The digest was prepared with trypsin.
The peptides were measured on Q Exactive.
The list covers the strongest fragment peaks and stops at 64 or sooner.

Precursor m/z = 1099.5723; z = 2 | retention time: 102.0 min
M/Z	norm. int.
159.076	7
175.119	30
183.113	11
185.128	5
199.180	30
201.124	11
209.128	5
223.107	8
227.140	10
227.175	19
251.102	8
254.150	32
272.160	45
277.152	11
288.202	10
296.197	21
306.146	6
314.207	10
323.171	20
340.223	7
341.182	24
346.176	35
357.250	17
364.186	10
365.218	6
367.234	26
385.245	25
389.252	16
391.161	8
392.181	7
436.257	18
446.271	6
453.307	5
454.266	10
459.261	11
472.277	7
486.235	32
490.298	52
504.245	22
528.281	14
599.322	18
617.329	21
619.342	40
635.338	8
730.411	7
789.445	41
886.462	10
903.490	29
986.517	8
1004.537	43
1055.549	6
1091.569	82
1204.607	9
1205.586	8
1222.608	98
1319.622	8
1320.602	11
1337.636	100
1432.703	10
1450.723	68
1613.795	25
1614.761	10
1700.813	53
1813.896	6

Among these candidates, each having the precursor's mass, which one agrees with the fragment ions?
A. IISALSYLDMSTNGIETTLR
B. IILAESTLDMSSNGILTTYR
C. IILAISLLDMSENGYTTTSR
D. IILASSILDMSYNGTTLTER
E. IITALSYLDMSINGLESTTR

The answer is A, IISALSYLDMSTNGIETTLR. How many b and y ions match? 18 for A, 3 for B, 2 for C, 5 for D and 2 for E.

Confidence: very strong
Matched peaks: internal SA at 159.076 | y1+ at 175.119 | internal IS-H2O at 183.113 | internal AL at 185.128 | a2+ at 199.180 | internal IS at 201.124 | internal SY-CO at 223.107 | b2+ at 227.175 | internal SY at 251.102 | internal ISA-H2O at 254.150 | internal ISA at 272.160 | y2+ at 288.202 | b3-H2O+ at 296.197 | b3+ at 314.207 | internal LSY-H2O at 346.176 | a4+ at 357.250 | internal LSY at 364.186 | b4-H2O+ at 367.234 | b4+ at 385.245 | y3+ at 389.252 | internal YLD at 392.181 | y4+ at 490.298 | y5+ at 619.342 | b7-H2O+ at 730.411 | y7+ at 789.445 | y8-NH3+ at 886.462 | y8+ at 903.490 | y9-H2O+ at 986.517 | y9+ at 1004.537 | y10+ at 1091.569 | y11-H2O+ at 1204.607 | y11-NH3+ at 1205.586 | y11+ at 1222.608 | y12-H2O+ at 1319.622 | y12-NH3+ at 1320.602 | y12+ at 1337.636 | y13-H2O+ at 1432.703 | y13+ at 1450.723 | y14+ at 1613.795 | y15+ at 1700.813 | y16+ at 1813.896